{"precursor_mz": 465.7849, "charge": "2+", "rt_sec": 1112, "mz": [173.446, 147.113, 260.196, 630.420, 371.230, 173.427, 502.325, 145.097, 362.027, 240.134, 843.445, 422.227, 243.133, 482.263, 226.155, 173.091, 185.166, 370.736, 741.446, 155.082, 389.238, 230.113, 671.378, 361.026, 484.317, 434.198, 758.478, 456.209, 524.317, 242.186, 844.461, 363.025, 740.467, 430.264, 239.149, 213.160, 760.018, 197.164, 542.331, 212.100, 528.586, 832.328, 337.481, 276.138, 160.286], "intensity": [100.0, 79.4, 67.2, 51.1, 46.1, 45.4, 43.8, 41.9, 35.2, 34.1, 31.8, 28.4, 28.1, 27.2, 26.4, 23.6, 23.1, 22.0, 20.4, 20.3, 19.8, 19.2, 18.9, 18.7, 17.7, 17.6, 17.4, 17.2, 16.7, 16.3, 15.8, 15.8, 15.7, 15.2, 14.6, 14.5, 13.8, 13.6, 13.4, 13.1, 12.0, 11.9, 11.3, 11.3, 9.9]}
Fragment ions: 147.113: y1 +K | 260.196: y2 +I | 389.238: y3 +E | 502.325: y4 +I | 630.420: y5 +K | 758.478: y6 +Q | 430.264: y7^2 +T | 173.091: b2 +AT | 542.331: b5 +QKI | 671.378: b6 +E | 242.186: y2-H2O | 371.230: y3-H2O | 484.317: y4-H2O | 740.467: y6-H2O | 741.446: y6-NH3 | 370.736: y6-H2O^2 | 155.082: b2-H2O | 524.317: b5-H2O | 145.097: a2 | 230.113: internal TQ | 243.133: internal IE
Possible identities:
1. ATQKIEIK: 99%
Modifications: none
Calculated mass: 929.5546 Da
Mass error: +0.7 ppm
Bond coverage: 7 of 7
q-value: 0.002
From protein: Transcriptional regulator, sigma-54-dependent (prdR, Q17ZY8)
Protein positions: 538-545
Protein's organism: Clostridioides difficile
Order not fixed by the main ion series: none

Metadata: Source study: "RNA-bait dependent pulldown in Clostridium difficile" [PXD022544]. In terms of species, the sample is from Clostridioides difficile 630. Conditions of this sample: strain: 630; material: cell lysate; extract: RNA-bait pull-down eluate (streptavidin beads). For digestion, trypsin was used. Run on Orbitrap Fusion, fragmented with HCD.